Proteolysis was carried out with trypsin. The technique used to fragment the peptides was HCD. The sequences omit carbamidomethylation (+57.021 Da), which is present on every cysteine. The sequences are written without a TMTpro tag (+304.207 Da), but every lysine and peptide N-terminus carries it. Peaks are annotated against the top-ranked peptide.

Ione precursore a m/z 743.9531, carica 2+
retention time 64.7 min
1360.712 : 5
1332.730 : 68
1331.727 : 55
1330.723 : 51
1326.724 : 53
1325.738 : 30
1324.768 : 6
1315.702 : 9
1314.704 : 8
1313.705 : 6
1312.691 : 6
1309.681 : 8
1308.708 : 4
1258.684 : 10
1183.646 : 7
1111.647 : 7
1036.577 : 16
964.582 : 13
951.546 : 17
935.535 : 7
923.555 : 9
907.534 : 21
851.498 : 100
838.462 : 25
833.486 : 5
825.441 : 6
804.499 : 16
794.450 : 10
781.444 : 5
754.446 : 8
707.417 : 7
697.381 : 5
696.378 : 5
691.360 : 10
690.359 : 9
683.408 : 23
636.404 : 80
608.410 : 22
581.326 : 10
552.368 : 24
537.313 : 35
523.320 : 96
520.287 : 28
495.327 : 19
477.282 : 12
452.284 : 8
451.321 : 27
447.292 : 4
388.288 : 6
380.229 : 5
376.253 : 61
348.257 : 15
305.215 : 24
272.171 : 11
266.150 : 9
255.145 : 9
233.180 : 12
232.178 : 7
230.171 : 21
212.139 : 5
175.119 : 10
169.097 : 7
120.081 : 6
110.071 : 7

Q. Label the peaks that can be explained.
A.
ion	m/z
y5	851.498
b2	523.320
b3	636.404
b1	376.253
y1	451.321
y2	552.368
whole tag	305.215
y3	683.408
a3	608.410
a6	907.534
a2	495.327
b7	1036.577
b5	804.499
a1	348.257
y6	964.582
y4	754.446
y7	1111.647
PA internal	169.097
b6	935.535
imm F	120.081
y5-H2O	833.486

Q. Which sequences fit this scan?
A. AFLPAMTK (confidence 99%)

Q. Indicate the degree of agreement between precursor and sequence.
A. The expected m/z is 743.9510, making the error +2.8 ppm.